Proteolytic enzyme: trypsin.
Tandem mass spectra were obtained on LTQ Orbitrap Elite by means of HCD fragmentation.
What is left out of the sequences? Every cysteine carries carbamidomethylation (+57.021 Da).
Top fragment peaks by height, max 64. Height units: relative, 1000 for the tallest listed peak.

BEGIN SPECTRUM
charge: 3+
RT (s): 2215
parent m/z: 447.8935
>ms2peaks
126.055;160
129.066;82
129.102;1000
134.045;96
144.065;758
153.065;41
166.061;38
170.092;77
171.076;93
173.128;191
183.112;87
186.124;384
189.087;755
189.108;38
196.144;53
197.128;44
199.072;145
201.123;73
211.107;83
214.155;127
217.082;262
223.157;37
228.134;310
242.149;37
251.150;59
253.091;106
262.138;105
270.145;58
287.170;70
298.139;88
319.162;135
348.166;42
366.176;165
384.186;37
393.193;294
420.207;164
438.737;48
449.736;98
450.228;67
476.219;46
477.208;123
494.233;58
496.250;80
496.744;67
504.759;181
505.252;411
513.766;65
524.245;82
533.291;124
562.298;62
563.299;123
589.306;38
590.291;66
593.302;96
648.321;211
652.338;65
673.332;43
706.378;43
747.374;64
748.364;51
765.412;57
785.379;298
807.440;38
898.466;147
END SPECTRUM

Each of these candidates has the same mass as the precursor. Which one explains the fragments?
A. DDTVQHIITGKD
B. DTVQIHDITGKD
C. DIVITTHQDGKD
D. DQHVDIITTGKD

Final answer: B, DTVQIHDITGKD.

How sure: confident
Peak labels: 134.05 y1 | 173.13 internal-TV-CO | 183.11 internal-TV-H2O | 186.12 internal-GK | 189.09 a2 | 199.07 b2-H2O | 201.12 internal-TV | 214.16 internal-QI-CO | 217.08 b2 | 223.16 internal-IH-CO | 228.13 internal-VQ | 242.15 internal-QI | 251.15 internal-IH | 253.09 internal-HD | 262.14 y2 | 287.17 internal-TGK | 298.14 b3-H2O | 319.16 y3 | 366.18 internal-IHD | 384.19 y7-H2O²⁺ | 393.19 y7²⁺ | 420.21 y4 | 449.74 y8²⁺ | 494.23 internal-QIHD | 504.76 y9-H2O²⁺ | 505.25 y9-NH3²⁺ | 513.77 y9²⁺ | 533.29 y5 | 563.30 y10²⁺ | 648.32 y6 | 785.38 y7 | 898.47 y8